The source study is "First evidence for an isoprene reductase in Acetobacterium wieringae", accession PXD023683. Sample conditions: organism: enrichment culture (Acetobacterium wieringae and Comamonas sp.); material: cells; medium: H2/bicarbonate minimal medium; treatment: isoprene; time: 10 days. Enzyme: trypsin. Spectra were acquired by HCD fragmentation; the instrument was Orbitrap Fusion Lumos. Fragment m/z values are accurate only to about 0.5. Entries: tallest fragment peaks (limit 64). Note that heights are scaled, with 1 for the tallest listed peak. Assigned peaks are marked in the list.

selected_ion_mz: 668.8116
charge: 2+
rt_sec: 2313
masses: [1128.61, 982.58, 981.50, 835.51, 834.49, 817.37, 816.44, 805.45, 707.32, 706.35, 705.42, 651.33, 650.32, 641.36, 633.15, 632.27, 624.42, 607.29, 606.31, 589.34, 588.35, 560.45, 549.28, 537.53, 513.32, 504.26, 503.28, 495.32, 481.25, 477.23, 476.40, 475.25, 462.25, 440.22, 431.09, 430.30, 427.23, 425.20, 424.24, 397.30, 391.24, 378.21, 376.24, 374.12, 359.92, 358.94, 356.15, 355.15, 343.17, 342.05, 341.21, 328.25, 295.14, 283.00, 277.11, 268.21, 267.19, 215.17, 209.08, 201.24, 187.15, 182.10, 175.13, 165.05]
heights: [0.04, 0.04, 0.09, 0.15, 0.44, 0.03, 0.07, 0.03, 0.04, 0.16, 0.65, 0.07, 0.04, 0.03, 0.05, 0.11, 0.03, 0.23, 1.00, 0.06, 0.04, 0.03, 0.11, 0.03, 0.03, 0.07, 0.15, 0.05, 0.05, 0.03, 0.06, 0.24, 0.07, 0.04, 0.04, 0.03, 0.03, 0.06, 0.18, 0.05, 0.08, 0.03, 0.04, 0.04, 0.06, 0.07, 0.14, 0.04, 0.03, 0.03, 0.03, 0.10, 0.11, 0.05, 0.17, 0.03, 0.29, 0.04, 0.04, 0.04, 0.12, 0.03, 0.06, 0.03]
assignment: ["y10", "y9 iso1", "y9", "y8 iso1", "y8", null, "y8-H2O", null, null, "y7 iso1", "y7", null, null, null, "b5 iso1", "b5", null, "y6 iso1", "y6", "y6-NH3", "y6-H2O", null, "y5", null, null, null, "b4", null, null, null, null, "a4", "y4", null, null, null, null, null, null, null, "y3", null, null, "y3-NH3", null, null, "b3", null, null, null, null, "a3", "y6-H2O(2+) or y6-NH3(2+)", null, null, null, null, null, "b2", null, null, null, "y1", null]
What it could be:
* (-17.03)-QPFFEVGSASER (prob. 99%)
Mods: cyclisation to pyroglutamate on the N-terminus | Chemical formula: C60H85N15O20 | Calculated monoisotopic mass: 1335.6095 Da | Explained intensity: 66% | Cleavages seen: 9 of 11 | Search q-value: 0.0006 | Order not shown by the fragments: Q1-P2, S10-E11